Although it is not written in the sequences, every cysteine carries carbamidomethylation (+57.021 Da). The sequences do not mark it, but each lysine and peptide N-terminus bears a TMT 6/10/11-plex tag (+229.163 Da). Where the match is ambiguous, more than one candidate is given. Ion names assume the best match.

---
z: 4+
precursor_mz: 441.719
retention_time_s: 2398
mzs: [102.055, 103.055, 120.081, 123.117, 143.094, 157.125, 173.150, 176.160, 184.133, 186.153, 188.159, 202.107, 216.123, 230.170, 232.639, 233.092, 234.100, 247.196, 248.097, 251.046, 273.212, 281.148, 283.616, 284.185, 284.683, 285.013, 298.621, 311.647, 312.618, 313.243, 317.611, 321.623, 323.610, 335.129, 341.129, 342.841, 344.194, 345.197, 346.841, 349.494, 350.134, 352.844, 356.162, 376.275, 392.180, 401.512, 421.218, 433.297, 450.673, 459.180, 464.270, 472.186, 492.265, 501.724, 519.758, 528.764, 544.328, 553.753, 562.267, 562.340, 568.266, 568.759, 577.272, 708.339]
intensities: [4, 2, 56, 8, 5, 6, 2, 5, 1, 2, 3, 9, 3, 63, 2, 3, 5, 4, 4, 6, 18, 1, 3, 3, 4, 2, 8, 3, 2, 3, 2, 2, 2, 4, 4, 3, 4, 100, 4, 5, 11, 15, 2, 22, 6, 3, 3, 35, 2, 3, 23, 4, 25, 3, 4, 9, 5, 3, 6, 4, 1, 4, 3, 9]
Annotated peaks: 376.275 [y_1 +K], 433.297 [y_2 +G], 421.218 [y_5²⁺ +LQE(ca)], 528.764 [y_7²⁺ +SQ], 345.197 [b_1 +D], 492.265 [b_2 +F], 708.339 [b_4 +TD], 356.162 [y_4-NH3²⁺], 519.758 [y_7-H2O²⁺], 577.272 [y_8-H2O²⁺], 464.270 [a_2], 120.081 [immonium F], 230.170 [cleaved tag]
Top candidate: DFTDSQLQEGK, carrying a calcium ion in place of two protons (+37.947 Da) at an undetermined site
P(correct): 0.90
Next best: none
Source protein: Transgelin (Tagln, P37804)
Protein positions: 162-172
Organism: Mus musculus
Neutral mass: 1762.847 Da

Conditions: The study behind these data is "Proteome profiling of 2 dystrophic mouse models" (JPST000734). Species of origin: Mus musculus. Experimental condition: strain: C57BL/6 background; material: tibialis anterior muscle; health: mixed: healthy and Duchenne muscular dystrophy models; time: 16 weeks of age; multiplexed genotypes: wild type, mdx, mdx52 (3 mice each); fraction: IEF fraction 13. Protease: trypsin. Spectra were recorded on Q Exactive using HCD fragmentation.